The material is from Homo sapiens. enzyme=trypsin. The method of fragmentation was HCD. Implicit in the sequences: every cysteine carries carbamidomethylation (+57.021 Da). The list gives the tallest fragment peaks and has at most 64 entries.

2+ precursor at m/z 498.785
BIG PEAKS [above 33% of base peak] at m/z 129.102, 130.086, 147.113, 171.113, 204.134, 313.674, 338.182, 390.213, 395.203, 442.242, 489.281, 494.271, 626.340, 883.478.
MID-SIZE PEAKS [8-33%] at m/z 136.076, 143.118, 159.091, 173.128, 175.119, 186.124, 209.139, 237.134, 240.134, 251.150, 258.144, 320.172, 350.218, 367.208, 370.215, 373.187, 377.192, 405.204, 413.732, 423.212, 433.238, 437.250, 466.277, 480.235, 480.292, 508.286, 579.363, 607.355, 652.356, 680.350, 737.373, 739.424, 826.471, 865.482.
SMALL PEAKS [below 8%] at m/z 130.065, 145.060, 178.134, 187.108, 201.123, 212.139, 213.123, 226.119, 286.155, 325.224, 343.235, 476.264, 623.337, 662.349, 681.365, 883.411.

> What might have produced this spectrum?
LGSLHVWGK
Confidence: almost certain, 99%
Not ruled out: none

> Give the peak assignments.
| m/z | ion |
|---|---|
| 147.113 | y1 |
| 204.134 | y2 |
| 390.213 | y3 |
| 489.281 | y4 |
| 626.340 | y5 |
| 313.674 | y5++ |
| 739.424 | y6 |
| 370.215 | y6++ |
| 413.732 | y7++ |
| 883.478 | y8 |
| 442.242 | y8++ |
| 171.113 | b2 |
| 258.144 | b3 |
| 508.286 | b5 |
| 607.355 | b6 |
| 129.102 | y1-H2O |
| 130.086 | y1-NH3 |
| 186.124 | y2-H2O |
| 187.108 | y2-NH3 |
| 373.187 | y3-NH3 |
| 433.238 | y8-H2O++ |
| 240.134 | b3-H2O |
| 143.118 | a2 |
| 480.292 | a5 |
| 579.363 | a6 |
| 145.060 | internal-GS |
| 173.128 | internal-SL-CO |
| 201.123 | internal-SL |
| 209.139 | internal-HV-CO |
| 237.134 | internal-HV |
| 251.150 | internal-LH |
| 286.155 | internal-VW |
| 320.172 | internal-SLH-H2O |
| 338.182 | internal-SLH |
| 350.218 | internal-LHV |
| 395.203 | internal-GSLH |
| 423.212 | internal-HVW |
| 437.250 | internal-SLHV |
| 480.235 | internal-HVWG |
| 159.091 | imm. W |

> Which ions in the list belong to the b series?
b2, b3, b5 and b6.